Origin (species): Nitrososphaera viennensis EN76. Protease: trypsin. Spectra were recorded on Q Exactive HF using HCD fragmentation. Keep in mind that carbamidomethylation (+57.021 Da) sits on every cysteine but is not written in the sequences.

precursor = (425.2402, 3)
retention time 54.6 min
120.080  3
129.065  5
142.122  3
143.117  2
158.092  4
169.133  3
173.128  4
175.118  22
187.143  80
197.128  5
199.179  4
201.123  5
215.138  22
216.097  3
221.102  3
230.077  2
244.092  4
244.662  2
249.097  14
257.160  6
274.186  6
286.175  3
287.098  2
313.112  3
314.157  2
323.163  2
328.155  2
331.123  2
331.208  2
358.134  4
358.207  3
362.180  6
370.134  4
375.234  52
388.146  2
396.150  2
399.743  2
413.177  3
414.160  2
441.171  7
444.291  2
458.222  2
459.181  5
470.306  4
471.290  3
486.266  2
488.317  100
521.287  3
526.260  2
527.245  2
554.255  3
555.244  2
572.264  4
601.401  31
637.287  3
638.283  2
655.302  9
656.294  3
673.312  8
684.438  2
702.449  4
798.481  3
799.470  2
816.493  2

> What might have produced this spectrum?
- TIAGN[+0.9840]NTLITVR 0.95

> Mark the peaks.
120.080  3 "?"
129.065  5 "internal-AG"
142.122  3 "?"
143.117  2 "?"
158.092  4 "y1-NH3"
169.133  3 "?"
173.128  4 "internal-TV-CO"
175.118  22 "y1"
187.143  80 "a2"
197.128  5 "b2-H2O"
199.179  4 "?"
201.123  5 "internal-TV"
215.138  22 "b2"
216.097  3 "internal-NT"
221.102  3 "?"
230.077  2 "internal-N[+0.9840]N"
244.092  4 "internal-AGN[+0.9840]"
244.662  2 "y4++"
249.097  14 "?"
257.160  6 "y2-NH3"
274.186  6 "y2"
286.175  3 "b3"
287.098  2 "internal-GN[+0.9840]N"
313.112  3 "internal-N[+0.9840]NT-H2O"
314.157  2 "?"
323.163  2 "?"
328.155  2 "?"
331.123  2 "internal-N[+0.9840]NT"
331.208  2 "?"
358.134  4 "internal-AGN[+0.9840]N"
358.207  3 "y3-NH3"
362.180  6 "?"
370.134  4 "?"
375.234  52 "y3"
388.146  2 "internal-GN[+0.9840]NT"
396.150  2 "?"
399.743  2 "y7-H2O++"
413.177  3 "?"
414.160  2 "?"
441.171  7 "?"
444.291  2 "?"
458.222  2 "b5"
459.181  5 "?"
470.306  4 "y4-H2O"
471.290  3 "y4-NH3"
486.266  2 "?"
488.317  100 "y4"
521.287  3 "y10-H2O++"
526.260  2 "?"
527.245  2 "?"
554.255  3 "b6-H2O"
555.244  2 "b6-NH3"
572.264  4 "b6"
601.401  31 "y5"
637.287  3 "?"
638.283  2 "?"
655.302  9 "b7-H2O"
656.294  3 "?"
673.312  8 "b7"
684.438  2 "y6-H2O"
702.449  4 "y6"
798.481  3 "y7-H2O"
799.470  2 "y7-NH3"
816.493  2 "y7"